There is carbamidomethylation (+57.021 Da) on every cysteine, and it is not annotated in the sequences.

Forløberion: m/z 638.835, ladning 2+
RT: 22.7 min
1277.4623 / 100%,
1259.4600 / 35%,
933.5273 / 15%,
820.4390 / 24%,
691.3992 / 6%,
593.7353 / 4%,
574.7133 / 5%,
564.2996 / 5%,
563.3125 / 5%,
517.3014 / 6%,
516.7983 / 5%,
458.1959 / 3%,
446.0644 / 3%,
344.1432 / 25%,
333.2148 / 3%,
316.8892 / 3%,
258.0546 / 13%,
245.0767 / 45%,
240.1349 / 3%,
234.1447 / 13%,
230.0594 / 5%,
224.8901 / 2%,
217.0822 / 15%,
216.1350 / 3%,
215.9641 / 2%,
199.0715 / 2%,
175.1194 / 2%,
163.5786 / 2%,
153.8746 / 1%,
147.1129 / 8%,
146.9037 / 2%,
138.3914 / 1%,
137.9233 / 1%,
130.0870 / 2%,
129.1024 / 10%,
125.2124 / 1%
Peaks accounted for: 129.1024 (y1-H2O) | 130.0870 (y1-NH3) | 147.1129 (y1) | 216.1350 (y2-H2O) | 217.0822 (a2) | 234.1447 (y2) | 245.0767 (b2) | 333.2148 (y3) | 344.1432 (b3) | 516.7983 (y9 2+) | 563.3125 (y5) | 691.3992 (y6) | 820.4390 (y7) | 933.5273 (y8)
Proposed peptide: DEVIEKTEVSK (0.99)
Modified residues: none
Monoisotopic mass: 1275.6558 Da
Neutral mass: 1275.655 Da
Order not fixed by the main ion series: D1-E2, T7-E8

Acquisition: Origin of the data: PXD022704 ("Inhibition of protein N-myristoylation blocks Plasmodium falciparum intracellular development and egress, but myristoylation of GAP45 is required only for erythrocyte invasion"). This one is from Plasmodium falciparum 3D7. Saponin-lysed parasites; YnMyr-labelled proteins clicked to AzTB biotin, neutravidin-enriched, reduced, alkylated, on-bead trypsin digested, StageTip desalted; nanoLC C18 50 cm, Q Exactive DDA HCD, label-free quantification. Sample details: strain: 3D7; material: schizont-stage parasites (saponin-lysed infected erythrocytes); treatment: vehicle (DMSO); time: 11 hours labelling, 34 to 45 hours post-invasion; medium: RPMI 1640 with Albumax II; extract: YnMyr-labelled proteins, neutravidin enriched. For digestion, trypsin was used. Data were collected on Q Exactive.